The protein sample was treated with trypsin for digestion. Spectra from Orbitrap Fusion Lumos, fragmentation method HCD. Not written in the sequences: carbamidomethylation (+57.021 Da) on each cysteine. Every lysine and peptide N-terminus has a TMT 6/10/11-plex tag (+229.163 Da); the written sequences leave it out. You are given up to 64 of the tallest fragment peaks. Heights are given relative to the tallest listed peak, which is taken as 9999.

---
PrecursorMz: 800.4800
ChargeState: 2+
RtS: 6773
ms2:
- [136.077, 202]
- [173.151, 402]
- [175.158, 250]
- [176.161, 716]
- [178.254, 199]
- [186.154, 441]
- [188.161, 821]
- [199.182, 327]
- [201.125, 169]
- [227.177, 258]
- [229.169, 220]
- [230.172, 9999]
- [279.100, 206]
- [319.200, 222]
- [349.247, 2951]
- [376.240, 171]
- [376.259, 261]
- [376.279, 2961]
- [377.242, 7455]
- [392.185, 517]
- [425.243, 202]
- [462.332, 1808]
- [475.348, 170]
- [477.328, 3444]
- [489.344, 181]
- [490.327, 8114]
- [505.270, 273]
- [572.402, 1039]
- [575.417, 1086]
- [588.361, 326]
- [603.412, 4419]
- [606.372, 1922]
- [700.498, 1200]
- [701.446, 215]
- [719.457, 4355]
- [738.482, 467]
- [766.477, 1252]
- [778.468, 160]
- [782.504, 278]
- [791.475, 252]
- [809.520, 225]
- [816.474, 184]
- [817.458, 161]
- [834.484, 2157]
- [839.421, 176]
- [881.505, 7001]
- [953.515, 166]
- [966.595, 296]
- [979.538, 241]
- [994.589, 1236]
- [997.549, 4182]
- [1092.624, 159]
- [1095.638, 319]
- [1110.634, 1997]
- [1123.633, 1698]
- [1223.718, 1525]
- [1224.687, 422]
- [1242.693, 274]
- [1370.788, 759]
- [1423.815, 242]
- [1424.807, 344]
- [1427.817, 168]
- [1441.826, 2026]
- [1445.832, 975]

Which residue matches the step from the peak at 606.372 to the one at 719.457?
The gap comes to 113.085. The residue that fits is leucine or isoleucine (L/I), residue mass 113.084.

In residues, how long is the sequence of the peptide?
Residues: 9.

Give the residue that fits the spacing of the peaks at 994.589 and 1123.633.
The spacing of 129.044 matches glutamate (E), whose residue mass is 129.043.

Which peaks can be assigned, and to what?
136.077 imm Y
199.182 LI-CO internal
227.177 LI internal
230.172 whole tag
279.100 YD internal
349.247 a1
376.279 y1
377.242 b1
392.185 IYD internal
462.332 a2
477.328 y2
490.327 b2
505.270 LIYD internal
575.417 a3
588.361 y3-H2O
603.412 b3
606.372 y3
701.446 y4-H2O
719.457 y4
738.482 a4
766.477 b4
791.475 precursor-H2O^2+
816.474 y5-H2O
817.458 y5-NH3
834.484 y5
881.505 b5
966.595 a6
979.538 y6-H2O
994.589 b6
997.549 y6
1092.624 y7-H2O
1095.638 a7
1110.634 y7
1123.633 b7
1223.718 y8
1224.687 b8

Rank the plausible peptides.
FLIYDLETK [0.99]

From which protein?
Dinitrogenase iron-molybdenum cofactor biosynthesis protein (Dhaf_1982, B8FRA7), residues 26 to 34.